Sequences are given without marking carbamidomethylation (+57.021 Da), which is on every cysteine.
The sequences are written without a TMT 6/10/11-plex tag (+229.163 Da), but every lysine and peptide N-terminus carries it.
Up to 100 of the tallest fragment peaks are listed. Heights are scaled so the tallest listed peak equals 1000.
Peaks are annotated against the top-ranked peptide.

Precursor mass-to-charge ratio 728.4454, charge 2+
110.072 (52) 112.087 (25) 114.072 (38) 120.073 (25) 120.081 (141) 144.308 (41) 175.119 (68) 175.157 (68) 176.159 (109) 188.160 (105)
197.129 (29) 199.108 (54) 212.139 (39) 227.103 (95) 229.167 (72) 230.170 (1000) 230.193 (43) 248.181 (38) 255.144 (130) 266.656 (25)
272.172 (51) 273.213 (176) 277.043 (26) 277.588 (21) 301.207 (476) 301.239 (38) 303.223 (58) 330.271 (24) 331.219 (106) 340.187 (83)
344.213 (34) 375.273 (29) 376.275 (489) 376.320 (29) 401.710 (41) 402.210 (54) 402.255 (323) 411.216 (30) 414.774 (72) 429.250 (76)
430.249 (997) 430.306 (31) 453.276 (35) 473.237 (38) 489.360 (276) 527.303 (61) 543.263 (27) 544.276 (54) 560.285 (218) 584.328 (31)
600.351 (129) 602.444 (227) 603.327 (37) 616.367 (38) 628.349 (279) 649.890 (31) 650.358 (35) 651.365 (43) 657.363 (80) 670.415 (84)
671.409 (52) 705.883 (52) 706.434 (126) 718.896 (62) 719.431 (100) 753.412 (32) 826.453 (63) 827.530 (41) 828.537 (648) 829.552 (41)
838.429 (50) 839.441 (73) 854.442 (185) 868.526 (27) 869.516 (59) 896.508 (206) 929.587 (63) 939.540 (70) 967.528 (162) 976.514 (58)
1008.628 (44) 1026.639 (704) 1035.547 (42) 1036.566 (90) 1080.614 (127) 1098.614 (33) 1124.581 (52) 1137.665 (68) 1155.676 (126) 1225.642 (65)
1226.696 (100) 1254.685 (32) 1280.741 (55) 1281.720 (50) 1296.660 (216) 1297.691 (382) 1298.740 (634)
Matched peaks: PT internal at 199.108 | EP internal at 227.103 | whole tag at 230.170 | a1 at 273.213 | b1 at 301.207 | PEI internal at 340.187 | y1 at 376.275 | a2 at 402.255 | y5^2+ at 414.774 | b2 at 430.249 | y2 at 489.360 | b3 at 527.303 | a4 at 600.351 | y3 at 602.444 | b4 at 628.349 | PTPEIL internal at 651.365 | p-H2O^2+ at 719.431 | a6 at 826.453 | y5 at 828.537 | b6 at 854.442 | y6 at 929.587 | b7 at 967.528 | y7-H2O at 1008.628 | y7 at 1026.639 | b8 at 1080.614 | y8-H2O at 1137.665 | y8 at 1155.676
Assignment: AEPTPEILK (prob. 99%)
PTMs: only the fixed ones | Formula: C61[13C]8H116N12[15N]2O19 | Cleavages seen: 7 of 8 | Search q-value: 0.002 | Protein: Cathepsin D (CTSD, Q05744) | Location: 63-71 | Organism: Gallus gallus | Measured neutral mass: 1454.876 Da | Order not shown by the fragments: P5-E6

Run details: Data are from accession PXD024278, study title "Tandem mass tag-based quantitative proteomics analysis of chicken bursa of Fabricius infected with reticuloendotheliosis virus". The biological source of the sample is Gallus gallus. Conditions of this sample: strain: specific-pathogen-free chicken; material: bursa of Fabricius; fraction: 8. Proteins were proteolysed with trypsin. The instrument in this experiment was Q Exactive Plus; ions were fragmented by HCD.